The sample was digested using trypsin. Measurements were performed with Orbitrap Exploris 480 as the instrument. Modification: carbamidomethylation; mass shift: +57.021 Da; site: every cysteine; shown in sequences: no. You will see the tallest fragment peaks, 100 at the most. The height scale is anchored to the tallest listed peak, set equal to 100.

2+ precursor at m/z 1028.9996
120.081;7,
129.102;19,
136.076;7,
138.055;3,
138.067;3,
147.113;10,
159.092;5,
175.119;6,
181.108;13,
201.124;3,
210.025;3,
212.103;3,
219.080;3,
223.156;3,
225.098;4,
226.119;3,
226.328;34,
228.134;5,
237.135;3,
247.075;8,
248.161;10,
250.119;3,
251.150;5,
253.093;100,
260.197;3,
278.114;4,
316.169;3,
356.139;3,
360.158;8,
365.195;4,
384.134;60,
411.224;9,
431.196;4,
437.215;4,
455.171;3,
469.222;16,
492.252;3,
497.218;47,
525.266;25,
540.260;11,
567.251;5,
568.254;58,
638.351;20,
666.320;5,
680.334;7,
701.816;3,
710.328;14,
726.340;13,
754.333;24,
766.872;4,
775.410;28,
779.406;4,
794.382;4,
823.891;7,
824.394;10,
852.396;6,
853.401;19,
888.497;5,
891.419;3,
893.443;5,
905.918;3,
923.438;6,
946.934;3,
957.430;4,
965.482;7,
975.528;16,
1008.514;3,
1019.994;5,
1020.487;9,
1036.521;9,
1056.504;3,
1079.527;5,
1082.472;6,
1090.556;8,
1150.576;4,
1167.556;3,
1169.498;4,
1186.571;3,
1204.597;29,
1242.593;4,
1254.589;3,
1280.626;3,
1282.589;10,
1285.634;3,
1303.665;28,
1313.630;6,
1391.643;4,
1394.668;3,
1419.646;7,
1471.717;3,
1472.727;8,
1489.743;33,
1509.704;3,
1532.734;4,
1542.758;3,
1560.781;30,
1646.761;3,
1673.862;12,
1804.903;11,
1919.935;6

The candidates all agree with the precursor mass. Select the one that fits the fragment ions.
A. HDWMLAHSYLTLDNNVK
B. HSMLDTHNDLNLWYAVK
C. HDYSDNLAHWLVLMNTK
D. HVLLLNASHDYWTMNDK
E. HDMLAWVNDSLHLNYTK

Chosen: E (HDMLAWVNDSLHLNYTK).

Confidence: 0.99
Assigned peaks: 253.093 b_2; 384.134 b_3; 568.254 b_5; 497.218 b_4; 1489.743 y_12; 1560.781 y_13; 1204.597 y_10; 775.410 y_6; 1303.665 y_11; 525.266 y_4; 754.333 b_6; 638.351 y_5; 853.401 b_7; 129.102 y_1-H2O; 469.222 a_4; 975.528 y_8; 710.328 b_12²⁺; 726.340 a_6; 1673.862 y_14; 540.260 a_5; 1804.903 y_15; 248.161 y_2; 147.113 y_1; 1282.589 b_11; 824.394 b_14²⁺+i; 1020.487 precursor-NH3²⁺; 411.224 y_3; 1090.556 y_9; 247.075 int. DM; 360.158 int. DML; 1472.727 y_12-NH3; 136.076 Imm-Y; 1419.646 b_12; 823.891 b_14²⁺; 1082.472 b_9; 1919.935 y_16; 888.497 y_7; 251.150 int. LH; 159.092 Imm-W; 228.134 int. LN; 1019.994 precursor-H2O²⁺; 766.872 b_13²⁺; 1532.734 b_13; 225.098 a_2; 1169.498 b_10; 431.196 int. DMLA; 365.195 int. HLN; 278.114 int. NY; 1542.758 y_13-H2O; 223.156 int. LH-CO; 316.169 int. MLA; 1254.589 a_11; 356.139 a_3; 219.080 int. DM-CO; 1646.761 b_14; 201.124 int. SL; 250.119 int. NY-CO; 701.816 b_12-NH3²⁺; 946.934 b_16-H2O²⁺